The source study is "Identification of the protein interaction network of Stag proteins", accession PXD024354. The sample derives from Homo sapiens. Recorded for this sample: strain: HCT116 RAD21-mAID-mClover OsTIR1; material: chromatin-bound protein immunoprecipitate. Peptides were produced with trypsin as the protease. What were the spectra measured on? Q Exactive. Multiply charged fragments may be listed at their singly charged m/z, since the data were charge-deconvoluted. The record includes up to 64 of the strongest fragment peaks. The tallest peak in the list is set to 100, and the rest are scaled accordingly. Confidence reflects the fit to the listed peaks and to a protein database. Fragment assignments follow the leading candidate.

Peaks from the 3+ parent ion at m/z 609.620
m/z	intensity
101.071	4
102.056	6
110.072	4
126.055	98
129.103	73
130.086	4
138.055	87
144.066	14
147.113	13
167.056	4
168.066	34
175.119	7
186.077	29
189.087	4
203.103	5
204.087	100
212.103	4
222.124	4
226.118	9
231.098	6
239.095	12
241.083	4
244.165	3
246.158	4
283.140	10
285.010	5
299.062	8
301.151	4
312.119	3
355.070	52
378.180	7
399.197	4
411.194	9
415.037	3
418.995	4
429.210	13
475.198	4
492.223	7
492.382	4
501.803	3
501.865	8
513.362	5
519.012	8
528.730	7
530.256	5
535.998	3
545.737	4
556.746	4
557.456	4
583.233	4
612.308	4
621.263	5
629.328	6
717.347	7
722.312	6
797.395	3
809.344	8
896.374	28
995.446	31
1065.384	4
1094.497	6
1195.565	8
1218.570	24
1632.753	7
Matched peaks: -
Proposed sequence: not identified
Neutral mass: 1825.838 Da